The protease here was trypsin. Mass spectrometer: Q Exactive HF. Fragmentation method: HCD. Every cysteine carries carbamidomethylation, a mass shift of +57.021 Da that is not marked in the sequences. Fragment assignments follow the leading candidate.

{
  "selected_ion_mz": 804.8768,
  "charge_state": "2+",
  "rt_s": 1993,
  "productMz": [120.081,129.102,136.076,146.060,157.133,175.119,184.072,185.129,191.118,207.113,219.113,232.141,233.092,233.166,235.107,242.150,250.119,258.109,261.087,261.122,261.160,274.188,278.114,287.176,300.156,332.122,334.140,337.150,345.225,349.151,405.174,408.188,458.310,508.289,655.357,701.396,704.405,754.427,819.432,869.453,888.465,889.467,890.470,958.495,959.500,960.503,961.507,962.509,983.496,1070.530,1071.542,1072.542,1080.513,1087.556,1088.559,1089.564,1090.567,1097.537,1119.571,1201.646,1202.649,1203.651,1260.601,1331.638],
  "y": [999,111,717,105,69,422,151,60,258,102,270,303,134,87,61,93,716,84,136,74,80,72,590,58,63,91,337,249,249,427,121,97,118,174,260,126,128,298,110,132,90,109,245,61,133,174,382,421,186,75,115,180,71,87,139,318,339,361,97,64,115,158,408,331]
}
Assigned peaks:
y1 +R: 175.12
y2 +G: 232.14
y3 +I: 345.23
y4 +Y: 508.29
y5 +F: 655.36
y6 +V: 754.43
y7 +D: 869.45
y8 +N: 983.50
y9 +N: 1097.54
y10 +Y: 1260.60
y11 +A: 1331.64
b2 +NY: 278.11
b3 +A: 349.15
y9-NH3: 1080.51
b2-NH3: 261.09
b3-NH3: 332.12
a2: 250.12
internal YA-CO: 207.11
internal YA: 235.11
Imm-F: 120.08
Imm-Y: 136.08
Hits: {"NYAYNNDVFYIGR": 0.99}
Modifications: none
Calculated monoisotopic mass: 1607.7369 Da
Intensity explained: 53%
Cleavages seen: 11 of 12